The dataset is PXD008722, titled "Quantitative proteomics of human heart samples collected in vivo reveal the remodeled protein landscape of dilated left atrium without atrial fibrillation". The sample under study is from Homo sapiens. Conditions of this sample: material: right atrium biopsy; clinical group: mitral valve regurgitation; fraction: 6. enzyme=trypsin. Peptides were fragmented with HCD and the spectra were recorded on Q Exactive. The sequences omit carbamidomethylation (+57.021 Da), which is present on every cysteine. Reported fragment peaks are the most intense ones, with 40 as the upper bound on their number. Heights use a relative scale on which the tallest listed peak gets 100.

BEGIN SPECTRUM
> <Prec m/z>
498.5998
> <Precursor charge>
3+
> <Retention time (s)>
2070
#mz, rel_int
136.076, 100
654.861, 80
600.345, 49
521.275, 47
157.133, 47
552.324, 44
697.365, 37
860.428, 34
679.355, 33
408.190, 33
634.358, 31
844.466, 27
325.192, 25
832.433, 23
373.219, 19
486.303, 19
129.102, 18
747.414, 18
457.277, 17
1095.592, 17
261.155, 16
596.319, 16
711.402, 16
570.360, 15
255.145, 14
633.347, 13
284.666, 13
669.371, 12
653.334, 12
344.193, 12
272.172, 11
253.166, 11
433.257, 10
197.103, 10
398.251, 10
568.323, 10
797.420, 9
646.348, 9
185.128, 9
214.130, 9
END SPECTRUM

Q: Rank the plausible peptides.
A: IRYYTYLIM[Oxidation]NK, 0.99

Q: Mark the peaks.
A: 129.102 [y1-H2O], 136.076 [Y immonium], 253.166 [b2-NH3], 261.155 [y2], 344.193 [y3-CH4SO], 408.190 [y3], 433.257 [b3], 457.277 [y4-CH4SO], 521.275 [y4], 568.323 [a4], 570.360 [y5-CH4SO], 596.319 [b4], 634.358 [y5], 669.371 [a5], 679.355 [b5-H2O], 697.365 [b5], 797.420 [y6], 832.433 [a6], 860.428 [b6]
Apparently also in the isolation window: ALGRPGPPFNITPR (3+), giving 185.128 [b2], 272.172 [y2], 373.219 [y3], 398.251 [b4], 486.303 [y4], 552.324 [b6], 600.345 [y5], 747.414 [y6], 844.466 [y7], 1095.592 [y10]